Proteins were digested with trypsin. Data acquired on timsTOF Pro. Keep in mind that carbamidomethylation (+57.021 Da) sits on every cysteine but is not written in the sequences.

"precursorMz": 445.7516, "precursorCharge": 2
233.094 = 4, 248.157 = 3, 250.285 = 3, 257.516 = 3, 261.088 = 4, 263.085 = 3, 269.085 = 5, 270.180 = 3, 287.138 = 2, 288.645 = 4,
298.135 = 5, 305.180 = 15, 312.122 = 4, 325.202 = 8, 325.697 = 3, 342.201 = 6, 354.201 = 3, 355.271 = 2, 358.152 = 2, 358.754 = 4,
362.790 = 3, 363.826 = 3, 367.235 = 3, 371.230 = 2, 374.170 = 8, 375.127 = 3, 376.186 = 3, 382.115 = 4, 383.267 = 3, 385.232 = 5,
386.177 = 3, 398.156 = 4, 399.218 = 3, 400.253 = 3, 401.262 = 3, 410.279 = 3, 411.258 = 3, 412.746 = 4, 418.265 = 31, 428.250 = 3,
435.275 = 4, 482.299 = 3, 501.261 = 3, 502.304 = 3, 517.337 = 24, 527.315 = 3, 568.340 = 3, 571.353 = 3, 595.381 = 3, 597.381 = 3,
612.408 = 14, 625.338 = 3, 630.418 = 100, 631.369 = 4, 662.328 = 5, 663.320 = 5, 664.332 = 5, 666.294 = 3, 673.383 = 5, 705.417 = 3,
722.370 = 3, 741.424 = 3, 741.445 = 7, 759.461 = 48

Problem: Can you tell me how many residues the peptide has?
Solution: It contains 8 residues.

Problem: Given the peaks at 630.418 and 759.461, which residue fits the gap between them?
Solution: The match is glutamate (E): gap 129.043, residue mass 129.043.

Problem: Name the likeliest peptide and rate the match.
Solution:
  MELVIGTK (0.99)

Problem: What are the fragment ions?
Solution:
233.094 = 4 a2, 248.157 = 3 y2, 250.285 = 3 unassigned, 257.516 = 3 unassigned, 261.088 = 4 b2, 263.085 = 3 unassigned, 269.085 = 5 unassigned, 270.180 = 3 int(VIG), 287.138 = 2 unassigned, 288.645 = 4 unassigned,
298.135 = 5 unassigned, 305.180 = 15 y3, 312.122 = 4 unassigned, 325.202 = 8 unassigned, 325.697 = 3 unassigned, 342.201 = 6 int(ELV), 354.201 = 3 unassigned, 355.271 = 2 unassigned, 358.152 = 2 unassigned, 358.754 = 4 unassigned,
362.790 = 3 unassigned, 363.826 = 3 unassigned, 367.235 = 3 unassigned, 371.230 = 2 y7-18(2+), 374.170 = 8 b3, 375.127 = 3 unassigned, 376.186 = 3 unassigned, 382.115 = 4 unassigned, 383.267 = 3 unassigned, 385.232 = 5 unassigned,
386.177 = 3 unassigned, 398.156 = 4 unassigned, 399.218 = 3 unassigned, 400.253 = 3 y4-18, 401.262 = 3 unassigned, 410.279 = 3 unassigned, 411.258 = 3 unassigned, 412.746 = 4 unassigned, 418.265 = 31 y4, 428.250 = 3 unassigned,
435.275 = 4 unassigned, 482.299 = 3 unassigned, 501.261 = 3 unassigned, 502.304 = 3 unassigned, 517.337 = 24 y5, 527.315 = 3 unassigned, 568.340 = 3 unassigned, 571.353 = 3 unassigned, 595.381 = 3 unassigned, 597.381 = 3 unassigned,
612.408 = 14 y6-18, 625.338 = 3 b6-18, 630.418 = 100 y6, 631.369 = 4 unassigned, 662.328 = 5 unassigned, 663.320 = 5 unassigned, 664.332 = 5 unassigned, 666.294 = 3 unassigned, 673.383 = 5 unassigned, 705.417 = 3 unassigned,
722.370 = 3 unassigned, 741.424 = 3 unassigned, 741.445 = 7 y7-18, 759.461 = 48 y7

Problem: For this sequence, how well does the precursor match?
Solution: Compared with the calculated m/z (445.7544), the error amounts to -6.3 ppm.

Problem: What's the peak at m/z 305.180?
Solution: That peak, m/z 305.180, is y3: the last 3 residues (GTK), charge 1+.

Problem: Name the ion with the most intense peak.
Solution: The ion at m/z 630.418 is y6, corresponding to the last 6 residues (LVIGTK), charge 1+.

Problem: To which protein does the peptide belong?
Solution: Glutathione S-transferase (CCNA_02569, A0A0H3CA44), residues 1 to 8.